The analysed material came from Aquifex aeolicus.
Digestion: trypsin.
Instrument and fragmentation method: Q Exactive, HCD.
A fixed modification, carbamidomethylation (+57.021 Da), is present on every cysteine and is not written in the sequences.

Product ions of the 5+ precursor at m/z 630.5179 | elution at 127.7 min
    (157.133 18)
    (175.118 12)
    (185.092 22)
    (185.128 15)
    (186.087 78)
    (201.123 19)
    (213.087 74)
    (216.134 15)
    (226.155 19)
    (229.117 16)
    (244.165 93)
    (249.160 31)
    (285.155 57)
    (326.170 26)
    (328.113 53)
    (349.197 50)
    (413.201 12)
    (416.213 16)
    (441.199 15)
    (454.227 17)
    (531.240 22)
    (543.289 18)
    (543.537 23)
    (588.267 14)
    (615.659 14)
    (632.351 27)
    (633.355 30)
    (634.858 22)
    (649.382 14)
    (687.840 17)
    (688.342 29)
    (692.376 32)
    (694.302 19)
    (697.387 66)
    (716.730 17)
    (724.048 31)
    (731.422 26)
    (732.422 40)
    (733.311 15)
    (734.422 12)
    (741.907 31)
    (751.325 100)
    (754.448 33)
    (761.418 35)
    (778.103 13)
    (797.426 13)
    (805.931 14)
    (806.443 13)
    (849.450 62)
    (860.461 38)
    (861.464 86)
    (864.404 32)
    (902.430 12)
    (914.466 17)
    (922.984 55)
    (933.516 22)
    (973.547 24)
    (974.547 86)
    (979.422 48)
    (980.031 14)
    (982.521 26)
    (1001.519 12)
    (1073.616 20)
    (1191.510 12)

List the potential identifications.
* SKAEDYGIDPDIFSQVDVHVHVPEGAVPK | almost certain, 99%

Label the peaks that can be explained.
185.092 DP-CO internal | 201.123 ID-CO internal | 213.087 DP internal | 216.134 b2 | 226.155 y2-H2O | 229.117 ID internal | 244.165 y2 | 326.170 IDP internal | 328.113 DPD internal | 349.197 y7++ | 416.213 b4 | 441.199 IDPD internal | 454.227 PEGAV internal | 531.240 b5 | 615.659 y17+++ | 634.858 y12++ | 692.376 y13++ | 694.302 b6 | 697.387 y7 | 724.048 y20+++ | 733.311 b7-H2O | 741.907 y14++ | 751.325 b7 | 797.426 y15-NH3++ | 805.931 y15++ | 849.450 y16++ | 864.404 b8 | 914.466 y17-NH3++ | 922.984 y17++ | 933.516 y9 | 1191.510 b11
Probable co-eluting peptide: ANVLEVSALWR [z=2] - 175.118 y1 | 186.087 b2 | 285.155 b3 | 632.351 y5 | 731.422 y6 | 860.461 y7 | 973.547 y8